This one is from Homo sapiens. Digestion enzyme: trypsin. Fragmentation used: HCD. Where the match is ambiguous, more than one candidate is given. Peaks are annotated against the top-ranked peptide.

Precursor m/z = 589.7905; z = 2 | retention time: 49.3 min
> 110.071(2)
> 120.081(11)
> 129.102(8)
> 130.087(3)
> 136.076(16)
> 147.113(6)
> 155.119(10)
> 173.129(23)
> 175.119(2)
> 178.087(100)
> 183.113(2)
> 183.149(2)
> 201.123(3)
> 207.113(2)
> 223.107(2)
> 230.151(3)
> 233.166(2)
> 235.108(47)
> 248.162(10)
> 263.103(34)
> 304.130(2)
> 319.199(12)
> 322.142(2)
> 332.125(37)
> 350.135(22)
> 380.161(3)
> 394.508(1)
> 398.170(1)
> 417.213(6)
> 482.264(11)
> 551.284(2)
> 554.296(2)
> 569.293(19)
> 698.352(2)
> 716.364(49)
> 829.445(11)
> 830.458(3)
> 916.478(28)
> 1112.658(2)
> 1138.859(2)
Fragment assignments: 147.113 y_1, 248.162 y_2, 319.199 y_3, 482.264 y_4, 569.293 y_5, 716.364 y_6, 829.445 y_7, 916.478 y_8, 263.103 b_2, 350.135 b_3, 129.102 y_1-H2O, 130.087 y_1-NH3, 230.151 y_2-H2O, 551.284 y_5-H2O, 698.352 y_6-H2O, 332.125 b_3-H2O, 235.108 a_2, 322.142 a_3, 173.129 int(SI-CO), 183.113 int(SI-H2O), 201.123 int(SI), 380.161 int(FSY-H2O), 398.170 int(FSY), 120.081 imm(F), 136.076 imm(Y)
Putative peptide: [Acetyl]-GYSIFSYATK (near certain, 99%)
Molecular formula: C56H79N11O17 | Calculated mass: 1177.5655 Da | Error: +0.8 ppm | Matched intensity: 72% | Neutral mass: 1177.566 Da